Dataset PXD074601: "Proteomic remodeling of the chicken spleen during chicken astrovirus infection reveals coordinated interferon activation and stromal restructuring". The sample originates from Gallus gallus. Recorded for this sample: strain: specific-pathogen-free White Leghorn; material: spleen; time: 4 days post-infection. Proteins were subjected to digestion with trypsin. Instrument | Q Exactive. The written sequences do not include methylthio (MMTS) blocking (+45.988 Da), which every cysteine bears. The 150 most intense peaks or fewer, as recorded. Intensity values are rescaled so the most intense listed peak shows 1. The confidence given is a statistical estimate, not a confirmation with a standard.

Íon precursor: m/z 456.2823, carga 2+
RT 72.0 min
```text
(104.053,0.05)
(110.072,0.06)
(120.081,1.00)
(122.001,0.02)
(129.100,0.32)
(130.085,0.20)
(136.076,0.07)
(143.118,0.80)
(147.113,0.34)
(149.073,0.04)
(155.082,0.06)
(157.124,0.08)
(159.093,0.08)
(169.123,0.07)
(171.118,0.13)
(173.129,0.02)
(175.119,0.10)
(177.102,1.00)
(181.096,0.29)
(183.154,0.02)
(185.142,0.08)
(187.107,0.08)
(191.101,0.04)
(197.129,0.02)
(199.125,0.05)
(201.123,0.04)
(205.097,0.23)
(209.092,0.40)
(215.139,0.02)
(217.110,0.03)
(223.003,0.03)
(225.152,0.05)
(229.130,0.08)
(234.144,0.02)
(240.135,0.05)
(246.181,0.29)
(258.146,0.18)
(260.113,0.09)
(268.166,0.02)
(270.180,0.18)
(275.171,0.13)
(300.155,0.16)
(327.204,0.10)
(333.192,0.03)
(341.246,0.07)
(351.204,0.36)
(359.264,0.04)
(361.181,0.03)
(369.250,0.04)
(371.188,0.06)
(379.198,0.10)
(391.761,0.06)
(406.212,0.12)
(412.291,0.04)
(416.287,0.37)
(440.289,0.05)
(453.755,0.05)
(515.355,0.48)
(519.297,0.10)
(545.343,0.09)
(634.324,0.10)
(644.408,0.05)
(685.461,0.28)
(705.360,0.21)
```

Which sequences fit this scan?
EPGIVGIVK [high, 99%]

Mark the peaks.
ion	m/z
y1	147.11
y2	246.18
y3	359.26
y4	416.29
y5	515.36
y7	685.46
y8++	391.76
y1-NH3	130.09
b2-H2O	209.09
b4-H2O	379.20
internal-PGI	268.17
internal-GIV	270.18
internal-GIVG	327.20
internal-VGIV	369.25